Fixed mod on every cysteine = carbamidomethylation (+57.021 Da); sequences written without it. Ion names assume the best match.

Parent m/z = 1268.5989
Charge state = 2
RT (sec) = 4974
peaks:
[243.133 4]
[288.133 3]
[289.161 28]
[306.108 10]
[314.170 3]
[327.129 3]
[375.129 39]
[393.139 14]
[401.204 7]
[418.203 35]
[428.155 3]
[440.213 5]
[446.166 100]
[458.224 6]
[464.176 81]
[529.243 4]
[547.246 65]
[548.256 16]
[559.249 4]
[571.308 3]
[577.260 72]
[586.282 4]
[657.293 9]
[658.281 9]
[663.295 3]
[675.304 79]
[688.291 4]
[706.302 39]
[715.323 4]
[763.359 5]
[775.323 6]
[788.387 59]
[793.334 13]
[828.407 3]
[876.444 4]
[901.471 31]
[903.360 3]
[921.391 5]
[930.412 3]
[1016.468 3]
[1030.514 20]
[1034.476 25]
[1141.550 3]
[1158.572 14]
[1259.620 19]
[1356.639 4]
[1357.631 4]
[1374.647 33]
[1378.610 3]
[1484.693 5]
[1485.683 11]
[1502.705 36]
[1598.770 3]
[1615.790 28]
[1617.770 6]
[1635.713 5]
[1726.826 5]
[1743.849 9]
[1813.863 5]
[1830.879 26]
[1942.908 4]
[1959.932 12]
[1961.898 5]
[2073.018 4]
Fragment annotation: 243.133 LE internal, 289.161 y2, 306.108 b2, 314.170 ALE internal, 375.129 b3-H2O, 393.139 b3, 401.204 SALE internal, 418.203 y3, 446.166 b4-H2O, 458.224 LESQ internal, 464.176 b4, 547.246 y4, 559.249 b5-H2O, 577.260 b5, 657.293 y5-H2O, 658.281 y5-NH3, 675.304 y5, 688.291 b6-H2O, 706.302 b6, 775.323 b7-H2O, 788.387 y6, 793.334 b7, 901.471 y7, 921.391 b8, 1016.468 b9-H2O, 1030.514 y8, 1034.476 b9, 1141.550 y9-NH3, 1158.572 y9, 1259.620 y10, 1356.639 y11-H2O, 1357.631 y11-NH3, 1374.647 y11, 1378.610 b12, 1484.693 y12-H2O, 1485.683 y12-NH3, 1502.705 y12, 1598.770 y13-NH3, 1615.790 y13, 1635.713 b14, 1726.826 y14-NH3, 1743.849 y14, 1813.863 y15-NH3, 1830.879 y15, 1942.908 y16-NH3, 1959.932 y16, 2073.018 y17
Plausible peptides:
1) (+43.01)-DFSALESQLQDTQELLQEENR 99%
Precursor error: +4.2 ppm
Intensity explained: 93%
Cleavages seen: 18 of 20
Source protein: Myosin-9 (MYH9, P35579)
Location: 1302-1322
Species: Homo sapiens
Neutral mass: 2535.183 Da
Residues whose order the peaks leave open: D1-F2, N20-R21

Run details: In terms of species, the sample is from Homo sapiens. Sample conditions: strain: BT-474; material: cultured breast cancer cells; extract: full proteome, hydrophilic strong anion exchange fractionation; fraction: 23. Proteolysis was carried out with trypsin. Fragmentation = HCD.